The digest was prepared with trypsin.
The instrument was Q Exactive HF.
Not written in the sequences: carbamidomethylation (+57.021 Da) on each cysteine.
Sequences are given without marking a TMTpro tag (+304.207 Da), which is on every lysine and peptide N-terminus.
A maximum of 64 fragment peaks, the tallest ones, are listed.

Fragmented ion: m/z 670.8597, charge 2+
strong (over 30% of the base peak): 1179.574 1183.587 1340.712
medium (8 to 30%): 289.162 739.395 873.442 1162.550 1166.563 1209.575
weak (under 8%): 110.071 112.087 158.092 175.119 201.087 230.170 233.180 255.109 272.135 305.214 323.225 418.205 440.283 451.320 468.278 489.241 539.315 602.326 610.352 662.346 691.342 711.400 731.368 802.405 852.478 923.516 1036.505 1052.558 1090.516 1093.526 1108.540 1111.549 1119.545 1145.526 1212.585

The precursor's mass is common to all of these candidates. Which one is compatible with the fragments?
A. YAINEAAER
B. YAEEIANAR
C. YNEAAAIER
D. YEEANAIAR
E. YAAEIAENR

YAAEIAENR, option E.

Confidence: 99%
Matched peaks: 1340.712 (parent+); 739.395 (b4+); 289.162 (y2+); 873.442 (y8+); 175.119 (y1+); 602.326 (y5+); 852.478 (b5+); 468.278 (b1+); 923.516 (b6+); 272.135 (y2-NH3+); 610.352 (b3+); 1052.558 (b7+); 802.405 (y7+); 539.315 (b2+); 305.214 (tag ion); 440.283 (a1+); 662.346 (parent-NH3++); 158.092 (y1-NH3+); 489.241 (y4+); 112.087 (imm. R-NH3); 731.368 (y6+); 711.400 (a4+); 418.205 (y3+)